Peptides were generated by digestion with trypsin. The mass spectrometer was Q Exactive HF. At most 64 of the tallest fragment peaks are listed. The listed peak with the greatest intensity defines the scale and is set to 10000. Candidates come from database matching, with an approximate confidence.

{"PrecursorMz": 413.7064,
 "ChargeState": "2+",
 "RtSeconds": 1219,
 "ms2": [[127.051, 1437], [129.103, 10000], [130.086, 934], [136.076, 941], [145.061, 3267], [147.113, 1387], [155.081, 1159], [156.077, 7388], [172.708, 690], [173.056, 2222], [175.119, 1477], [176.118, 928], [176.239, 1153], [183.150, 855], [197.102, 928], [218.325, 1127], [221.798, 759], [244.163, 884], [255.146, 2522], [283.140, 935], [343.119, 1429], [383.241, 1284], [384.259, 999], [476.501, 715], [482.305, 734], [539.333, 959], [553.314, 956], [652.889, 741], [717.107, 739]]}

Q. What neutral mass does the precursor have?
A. A neutral mass of 825.398 Da follows from (m/z − 1.00728) × 2.

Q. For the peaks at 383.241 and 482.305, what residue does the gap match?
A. Difference 99.064, in line with valine (V) (residue mass 99.068).

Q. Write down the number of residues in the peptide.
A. The peptide has 8 residues.

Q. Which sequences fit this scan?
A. DGDGVKVH
ID confidence: firm, 99%

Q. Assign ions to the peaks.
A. a2 145.061, y1 156.077, b2 173.056, y2 255.146, y3 383.241, int. GVKV 384.259, y4 482.305, y5 539.333

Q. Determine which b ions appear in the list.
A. b2.

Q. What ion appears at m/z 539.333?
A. m/z 539.333 is labelled y5, which refers to the last 5 residues (GVKVH), charge 1+.

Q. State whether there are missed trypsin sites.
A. Total missed: 1 (after K6).